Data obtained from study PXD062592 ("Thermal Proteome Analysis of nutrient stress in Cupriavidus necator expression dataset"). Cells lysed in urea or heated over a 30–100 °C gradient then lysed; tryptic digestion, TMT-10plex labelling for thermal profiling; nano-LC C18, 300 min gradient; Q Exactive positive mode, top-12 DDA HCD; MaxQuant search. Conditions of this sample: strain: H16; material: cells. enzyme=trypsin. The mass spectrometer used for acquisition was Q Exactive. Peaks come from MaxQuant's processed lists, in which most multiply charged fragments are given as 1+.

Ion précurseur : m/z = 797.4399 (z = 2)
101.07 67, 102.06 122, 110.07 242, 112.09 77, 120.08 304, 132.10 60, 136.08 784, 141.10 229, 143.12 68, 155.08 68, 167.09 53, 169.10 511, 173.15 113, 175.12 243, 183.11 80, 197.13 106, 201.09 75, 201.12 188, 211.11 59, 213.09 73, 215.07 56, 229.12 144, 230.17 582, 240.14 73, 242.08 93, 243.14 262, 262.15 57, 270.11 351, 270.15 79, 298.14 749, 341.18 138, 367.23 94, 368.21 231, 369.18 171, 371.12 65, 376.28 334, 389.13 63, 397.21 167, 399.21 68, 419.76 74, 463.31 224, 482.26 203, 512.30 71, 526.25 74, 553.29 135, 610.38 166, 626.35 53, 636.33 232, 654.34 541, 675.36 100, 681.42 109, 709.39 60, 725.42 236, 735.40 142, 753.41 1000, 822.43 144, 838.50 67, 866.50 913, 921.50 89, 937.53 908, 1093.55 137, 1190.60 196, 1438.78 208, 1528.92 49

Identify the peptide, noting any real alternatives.
(tmt)-HDATVIAPAEVEL, very strong, 99%

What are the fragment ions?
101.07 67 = ?, 102.06 122 = imm E, 110.07 242 = imm H, 112.09 77 = ?, 120.08 304 = ?, 132.10 60 = y_1, 136.08 784 = ?, 141.10 229 = ?, 143.12 68 = ?, 155.08 68 = ?, 167.09 53 = ?, 169.10 511 = ?, 173.15 113 = ?, 175.12 243 = ?, 183.11 80 = ?, 197.13 106 = ?, 201.09 75 = ?, 201.12 188 = ?, 211.11 59 = ?, 213.09 73 = ?, 215.07 56 = ?, 229.12 144 = ?, 230.17 582 = cleaved tag, 240.14 73 = internal-APA, 242.08 93 = ?, 243.14 262 = y_2-H2O, 262.15 57 = ?, 270.11 351 = ?, 270.15 79 = ?, 298.14 749 = internal-PAE, 341.18 138 = ?, 367.23 94 = b_1, 368.21 231 = ?, 369.18 171 = internal-APAE, 371.12 65 = ?, 376.28 334 = ?, 389.13 63 = ?, 397.21 167 = internal-PAEV, 399.21 68 = ?, 419.76 74 = ?, 463.31 224 = ?, 482.26 203 = b_2, 512.30 71 = ?, 526.25 74 = internal-PAEVE, 553.29 135 = b_3, 610.38 166 = ?, 626.35 53 = a_4, 636.33 232 = b_4-H2O, 654.34 541 = b_4, 675.36 100 = ?, 681.42 109 = ?, 709.39 60 = ?, 725.42 236 = a_5, 735.40 142 = b_5-H2O, 753.41 1000 = b_5, 822.43 144 = ?, 838.50 67 = a_6, 866.50 913 = b_6, 921.50 89 = ?, 937.53 908 = b_7, 1093.55 137 = ?, 1190.60 196 = ?, 1438.78 208 = ?, 1528.92 49 = ?

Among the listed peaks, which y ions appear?
y1.

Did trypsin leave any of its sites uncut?
None.

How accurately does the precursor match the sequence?
Theory gives m/z 797.4379; the error is then +2.5 ppm.

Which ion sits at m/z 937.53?
It is b_7 at m/z 937.53: the first 7 residues (HDATVIA), charge 1+.